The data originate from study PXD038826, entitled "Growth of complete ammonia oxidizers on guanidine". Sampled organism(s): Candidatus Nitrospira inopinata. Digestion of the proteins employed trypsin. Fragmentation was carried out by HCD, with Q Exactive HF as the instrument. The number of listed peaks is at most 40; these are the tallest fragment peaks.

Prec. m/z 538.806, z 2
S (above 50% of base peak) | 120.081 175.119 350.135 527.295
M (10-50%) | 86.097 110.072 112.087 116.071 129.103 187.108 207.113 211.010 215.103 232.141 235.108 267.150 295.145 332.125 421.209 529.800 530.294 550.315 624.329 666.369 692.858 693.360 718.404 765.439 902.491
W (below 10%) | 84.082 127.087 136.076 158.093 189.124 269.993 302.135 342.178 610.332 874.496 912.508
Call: FFVRPAPSR
Estimated confidence: 98%
Could also be: none in contention
Modified residues: none | Intensity explained: 49% | Protein match: UDP-3-O-acylglucosamine N-acyltransferase (lpxD, A0A0S4KVY2) | Protein positions: 95-103 | Organism: Candidatus Nitrospira | Measured neutral mass: 1075.597 Da
Fragment matches: 175.119 (y1+) | 527.295 (y5+) | 295.145 (b2+) | 550.315 (b4+) | 718.404 (b6+) | 902.491 (b8+) | 158.093 (y1-NH3+) | 342.178 (y3-NH3+) | 207.113 (y4-NH3++) | 666.369 (y6-NH3+) | 765.439 (y7-NH3+) | 912.508 (y8-NH3+) | 267.150 (a2+) | 874.496 (a8+) | 529.800 (precursor-H2O++) | 530.294 (precursor-NH3++) | 112.087 (immonium R-NH3) | 120.081 (immonium F)